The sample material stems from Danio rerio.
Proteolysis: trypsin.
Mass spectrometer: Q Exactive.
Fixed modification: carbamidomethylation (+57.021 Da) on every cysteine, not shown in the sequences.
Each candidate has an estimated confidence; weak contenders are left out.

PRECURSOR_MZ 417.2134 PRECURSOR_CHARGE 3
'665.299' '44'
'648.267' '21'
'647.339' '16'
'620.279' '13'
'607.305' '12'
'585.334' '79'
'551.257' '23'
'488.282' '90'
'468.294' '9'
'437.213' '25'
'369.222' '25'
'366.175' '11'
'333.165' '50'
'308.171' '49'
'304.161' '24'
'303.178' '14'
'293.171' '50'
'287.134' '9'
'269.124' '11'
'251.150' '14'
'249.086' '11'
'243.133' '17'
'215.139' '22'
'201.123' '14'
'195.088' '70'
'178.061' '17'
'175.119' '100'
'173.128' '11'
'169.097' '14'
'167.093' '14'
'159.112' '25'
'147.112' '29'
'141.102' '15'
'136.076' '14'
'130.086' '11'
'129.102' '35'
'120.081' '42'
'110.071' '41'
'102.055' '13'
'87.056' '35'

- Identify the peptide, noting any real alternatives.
  GHLENNPALER (confidence 99%)

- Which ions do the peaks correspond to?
  - N immonium, 87.056
- E immonium, 102.055
- H immonium, 110.071
- PA-CO internal, 141.102
- a(2), 167.093
- PA internal, 169.097
- y(1), 175.119
- b(2), 195.088
- LE-CO internal, 215.139
- LE internal, 243.133
- HL internal, 251.150
- y(2)-NH3, 287.134
- y(5)^2+, 293.171
- y(2), 304.161
- b(3), 308.171
- b(4), 437.213
- y(4), 488.282
- b(5), 551.257
- y(5), 585.334
- b(6)-NH3, 648.267
- b(6), 665.299

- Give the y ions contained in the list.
  y1, y2, y4 and y5.

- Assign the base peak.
  The ion y(1) accounts for m/z 175.119: the last residue (R), charge 1+.

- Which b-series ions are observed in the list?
  b2, b3, b4, b5 and b6.